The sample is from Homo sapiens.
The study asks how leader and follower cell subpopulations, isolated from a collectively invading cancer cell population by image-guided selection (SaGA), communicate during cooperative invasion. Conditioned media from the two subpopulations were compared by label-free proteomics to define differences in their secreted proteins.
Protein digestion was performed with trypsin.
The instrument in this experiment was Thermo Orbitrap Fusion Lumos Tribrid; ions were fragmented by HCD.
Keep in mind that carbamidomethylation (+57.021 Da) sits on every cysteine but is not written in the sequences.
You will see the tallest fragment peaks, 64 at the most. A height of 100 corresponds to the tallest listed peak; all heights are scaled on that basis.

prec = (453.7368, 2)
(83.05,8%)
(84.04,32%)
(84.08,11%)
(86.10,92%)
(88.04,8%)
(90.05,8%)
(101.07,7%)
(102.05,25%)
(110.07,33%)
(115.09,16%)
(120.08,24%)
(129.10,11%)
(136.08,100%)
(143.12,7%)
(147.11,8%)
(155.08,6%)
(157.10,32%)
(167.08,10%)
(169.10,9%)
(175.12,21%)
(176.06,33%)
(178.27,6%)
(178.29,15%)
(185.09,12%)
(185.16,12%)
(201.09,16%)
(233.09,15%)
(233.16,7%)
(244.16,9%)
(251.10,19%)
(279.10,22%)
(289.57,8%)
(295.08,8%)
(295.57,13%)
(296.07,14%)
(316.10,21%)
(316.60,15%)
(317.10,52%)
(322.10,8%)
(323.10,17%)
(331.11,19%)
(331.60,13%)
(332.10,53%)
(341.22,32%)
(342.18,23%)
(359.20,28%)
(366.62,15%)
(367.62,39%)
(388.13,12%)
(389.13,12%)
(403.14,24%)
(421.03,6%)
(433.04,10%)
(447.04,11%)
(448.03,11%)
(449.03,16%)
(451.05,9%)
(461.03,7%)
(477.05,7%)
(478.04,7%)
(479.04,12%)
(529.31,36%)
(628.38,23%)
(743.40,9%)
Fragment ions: 175.12 y1, 359.20 y3, 529.31 y5, 628.38 y6, 743.40 y7, 279.10 b2, 342.18 y3-NH3, 251.10 a2, 86.10 Imm-L/I, 88.04 Imm-D, 136.08 Imm-Y
Suggested sequence: YDVGLPSR (98%)
Formula: C40H63N11O13
Backbone bonds with an ion: 5 of 7
Source protein: UDP-N-acetylhexosamine pyrophosphorylase (UAP1, Q16222)
Residues: 125-132
Precursor neutral mass: 905.459 Da